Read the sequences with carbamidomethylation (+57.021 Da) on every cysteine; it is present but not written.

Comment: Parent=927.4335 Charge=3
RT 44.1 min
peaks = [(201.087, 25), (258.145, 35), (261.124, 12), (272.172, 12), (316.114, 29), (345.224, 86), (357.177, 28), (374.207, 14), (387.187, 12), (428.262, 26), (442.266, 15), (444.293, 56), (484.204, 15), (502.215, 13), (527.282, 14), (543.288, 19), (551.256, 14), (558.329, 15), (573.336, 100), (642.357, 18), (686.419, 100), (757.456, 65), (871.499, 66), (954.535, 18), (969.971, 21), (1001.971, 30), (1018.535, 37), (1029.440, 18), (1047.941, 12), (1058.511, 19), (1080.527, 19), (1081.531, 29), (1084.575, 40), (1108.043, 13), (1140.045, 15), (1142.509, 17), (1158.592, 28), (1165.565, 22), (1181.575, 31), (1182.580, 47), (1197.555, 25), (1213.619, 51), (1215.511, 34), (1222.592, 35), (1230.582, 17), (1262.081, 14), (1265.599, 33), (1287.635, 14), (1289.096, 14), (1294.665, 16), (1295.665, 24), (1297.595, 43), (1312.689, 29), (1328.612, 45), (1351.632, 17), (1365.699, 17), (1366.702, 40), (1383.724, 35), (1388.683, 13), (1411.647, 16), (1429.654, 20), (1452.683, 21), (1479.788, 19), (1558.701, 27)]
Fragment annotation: y(3) +GIR 345.224, y(4) +V 444.293, y(5) +E 573.336, y(6) +I 686.419, y(7) +A 757.456, y(8) +N 871.499, y(9) +M(ox) 1018.535, y(10) +M(ox) 1165.565, y(11) +G 1222.592, y(12) +E 1351.632, y(13) +T 1452.683, y(19)^2+ 1001.971, y(20)^2+ +L 1058.511, y(21)^2+ +Y 1140.045, y(22)^2+ +D 1197.555, y(23)^2+ +E 1262.081, y(24)^2+ +A 1297.595, b(3) +SVA 258.145, b(4) +E 387.187, b(5) +D 502.215, b(13) 1328.612, b(14) +T 1429.654, b(15) +E 1558.701, b(20)^2+ 1047.941, y(9)-CH4SO 954.535, y(11)-CH4SO 1158.592, y(12)-CH4SO 1287.635, y(13)-CH4SO 1388.683, y(19)-CH4SO^2+ 969.971, y(21)-CH4SO^2+ 1108.043, y(24)-CH4SO^2+ 1265.599, b(5)-H2O 484.204, b(14)-H2O 1411.647, internal AE 201.087, internal AED 316.114
Plausible peptides:
1. SVAEDYLGGHGEITEGM(ox)M(ox)NAIEVGIR [0.99]
Mods: oxidation on M17 and oxidation on M18
Calculated monoisotopic mass: 2779.2793 Da
Mass error: -0.2 ppm
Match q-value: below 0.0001
Observed mass: 2779.279 Da
Looks chimeric with: YPIIAITGSSGAGTTSVTR [z=2] - b(2) 261.124, b(3) 374.207, b(5) 558.329, y(12) 1080.527, y(13) 1181.575, y(14) 1294.665, y(15) 1365.699

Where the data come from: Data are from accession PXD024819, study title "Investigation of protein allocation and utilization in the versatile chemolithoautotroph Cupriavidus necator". Species: Cupriavidus necator H16. Sample conditions: strain: H16 (DSM 428); genome: GCA_000009285.2; material: whole cells; setting: chemostat steady state; medium: minimal medium, ammonium limitation (fructose carbon source); dilution rate: 0.20 per hour. Protein cleavage by trypsin. MS2 spectra: HCD, acquired on Q Exactive HF.